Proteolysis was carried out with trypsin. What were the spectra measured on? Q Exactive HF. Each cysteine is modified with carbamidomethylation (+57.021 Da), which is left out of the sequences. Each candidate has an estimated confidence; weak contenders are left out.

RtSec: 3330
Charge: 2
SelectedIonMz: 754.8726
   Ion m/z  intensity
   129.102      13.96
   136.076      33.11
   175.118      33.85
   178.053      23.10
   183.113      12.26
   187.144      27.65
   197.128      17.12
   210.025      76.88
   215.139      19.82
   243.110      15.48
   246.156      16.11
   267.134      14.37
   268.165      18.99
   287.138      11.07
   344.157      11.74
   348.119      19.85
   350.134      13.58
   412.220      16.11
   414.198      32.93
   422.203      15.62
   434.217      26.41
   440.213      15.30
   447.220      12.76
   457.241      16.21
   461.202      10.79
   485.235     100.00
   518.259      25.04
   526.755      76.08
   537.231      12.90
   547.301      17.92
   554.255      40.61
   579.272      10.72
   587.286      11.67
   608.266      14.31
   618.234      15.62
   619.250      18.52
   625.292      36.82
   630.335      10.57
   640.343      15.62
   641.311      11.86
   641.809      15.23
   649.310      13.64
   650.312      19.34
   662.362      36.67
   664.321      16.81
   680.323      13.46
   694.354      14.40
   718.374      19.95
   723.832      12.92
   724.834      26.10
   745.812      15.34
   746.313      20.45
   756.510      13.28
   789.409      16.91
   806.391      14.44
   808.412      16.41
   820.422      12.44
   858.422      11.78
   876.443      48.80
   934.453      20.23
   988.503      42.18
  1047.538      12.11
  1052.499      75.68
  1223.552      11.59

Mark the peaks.
y1 (175.12); y2 (246.16); y4 (434.22); y5 (547.30); y7 (808.41); y9 (1052.50); y9^2 (526.76); b2 (215.14); b5 (457.24); y9-CH4SO (988.50); b2-H2O (197.13); b3-H2O (268.17); b5-NH3 (440.21); a2 (187.14); int. AGN (243.11); int. TAGN (344.16)

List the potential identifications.
LTAGNPM[Oxidation]NFLGMAR - 0.99

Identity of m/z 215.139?
Peak at m/z 215.139, assigned b2: the first 2 residues (LT), charge 1+.